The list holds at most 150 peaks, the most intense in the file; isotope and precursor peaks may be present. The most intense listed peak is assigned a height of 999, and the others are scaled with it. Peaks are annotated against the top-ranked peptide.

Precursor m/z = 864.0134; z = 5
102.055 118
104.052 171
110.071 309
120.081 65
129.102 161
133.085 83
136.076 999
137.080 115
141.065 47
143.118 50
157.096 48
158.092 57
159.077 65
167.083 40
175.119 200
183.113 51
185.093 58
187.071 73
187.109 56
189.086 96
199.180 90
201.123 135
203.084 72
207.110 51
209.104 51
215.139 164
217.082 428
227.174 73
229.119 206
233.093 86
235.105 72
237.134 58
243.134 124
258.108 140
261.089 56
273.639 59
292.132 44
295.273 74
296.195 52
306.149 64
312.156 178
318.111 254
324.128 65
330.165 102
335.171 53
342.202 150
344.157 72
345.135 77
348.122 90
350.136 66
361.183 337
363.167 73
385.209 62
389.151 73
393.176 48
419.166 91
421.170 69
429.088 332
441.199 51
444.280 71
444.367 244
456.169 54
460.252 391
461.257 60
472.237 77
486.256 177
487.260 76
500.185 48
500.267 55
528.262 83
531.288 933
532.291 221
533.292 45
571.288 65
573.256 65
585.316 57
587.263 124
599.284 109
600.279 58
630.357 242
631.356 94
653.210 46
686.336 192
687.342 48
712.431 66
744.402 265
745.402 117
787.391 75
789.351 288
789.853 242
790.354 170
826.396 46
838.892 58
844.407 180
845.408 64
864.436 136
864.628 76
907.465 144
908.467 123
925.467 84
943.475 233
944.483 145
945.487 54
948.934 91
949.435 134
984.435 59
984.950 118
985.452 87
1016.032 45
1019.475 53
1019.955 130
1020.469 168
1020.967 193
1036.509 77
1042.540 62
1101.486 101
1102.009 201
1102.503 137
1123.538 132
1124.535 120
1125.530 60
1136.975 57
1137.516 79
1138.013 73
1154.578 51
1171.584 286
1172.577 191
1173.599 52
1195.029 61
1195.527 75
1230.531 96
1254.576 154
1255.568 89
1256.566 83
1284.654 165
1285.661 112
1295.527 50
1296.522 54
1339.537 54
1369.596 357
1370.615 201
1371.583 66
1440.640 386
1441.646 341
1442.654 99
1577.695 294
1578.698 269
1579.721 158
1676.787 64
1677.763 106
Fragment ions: 136.076 Imm-Y, 531.288 y5, 217.082 int. ES, 460.252 y4, 1440.640 y13, 1369.596 y12, 1441.646 y13+i, 361.183 y3, 110.071 Imm-H, 1577.695 y14, 789.351 y14(2+), 1171.584 b11, 1578.698 y14+i, 744.402 y7, 318.111 int. MAD, 789.853 y14(2+)+i, 630.357 y6, 943.475 b9, 532.291 y5+i, 229.119 int. LD, 175.119 y1, 686.336 b6, 844.407 b8, 312.156 b3-H2O, 104.052 Imm-M, 790.354 y14(2+)+2i, 1284.654 b12, 215.139 a2, 129.102 int. GV-CO, 1254.576 y11, 342.202 int. LDL, 944.483 b9+i, 907.465 y8, 258.108 int. EQ, 201.123 int. VT, 949.435 y17(2+)+i, 1123.538 y10, 1019.955 y19(2+), 243.134 b2, 587.263 b5, 908.467 y8+i, 1124.535 y10+i, 102.055 Imm-E, 745.402 y7+i, 137.080 Imm-Y+i, 1285.661 b12+i, 330.165 b3, 1101.486 y20(2+), 1442.654 y13+2i, 189.086 int. ES-CO, 631.356 y6+i, 948.934 y17(2+), 348.122 int. SEM, 199.180 int. LI-CO, 233.093 int. EM-CO, 925.467 b9-H2O, 1036.509 y9, 787.391 b7, 227.174 int. LI, 187.071 int. AD, 363.167 int. YAAG, 389.151 int. MADA, 344.157 y3-NH3, 203.084 int. MA, 421.170 int. ADAY, 350.136 int. DAY, 324.128 int. HAD, 159.077 int. TG, 845.408 b8+i, 1676.787 y15, 385.209 int. GVLD, 1125.530 y10+2i, 461.257 y4+i, 984.435 y18(2+), 838.892 y15(2+), 237.134 int. VH, 158.092 y1-NH3, 261.089 int. EM, 945.487 b9+2i, 1019.475 y9-NH3, 183.113 int. VT-H2O, 209.104 int. HA, 441.199 b4-H2O, 687.342 b6+i, 157.096 int. GV, 141.065 int. TG-H2O, 826.396 b8-H2O, 533.292 y5+2i
Candidates: {"LESEQVTGVLDLILSEMADAYAAGYVHADMSEYNVAVGER": "very high"}
Monoisotopic mass: 4315.0301 Da; Mass error: +0.1 ppm; Matched intensity: 72%; Bond coverage: 27 of 39; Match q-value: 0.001; Residues the ladder does not order: L1-E2, E4-Q5, L10-D11, I13-A20, G24-Y25, G38-E39

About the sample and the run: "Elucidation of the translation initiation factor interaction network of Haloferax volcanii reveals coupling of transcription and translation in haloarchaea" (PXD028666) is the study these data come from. The sample was sourced from Haloferax volcanii. Nickel-chelating Sepharose affinity eluates dialyzed, trypsin digested, C18 desalted; nanoLC on 50 cm C18 column, Orbitrap Velos Pro, data-dependent CID or HCD MS/MS; Proteome Discoverer SEQUEST search. Conditions of this sample: material: cytoplasmic extract, nickel affinity eluate; extract: His6-tag co-affinity isolation, tryptic digest. Proteins were proteolysed with trypsin. Spectra were acquired by HCD fragmentation; the instrument was LTQ Orbitrap Velos.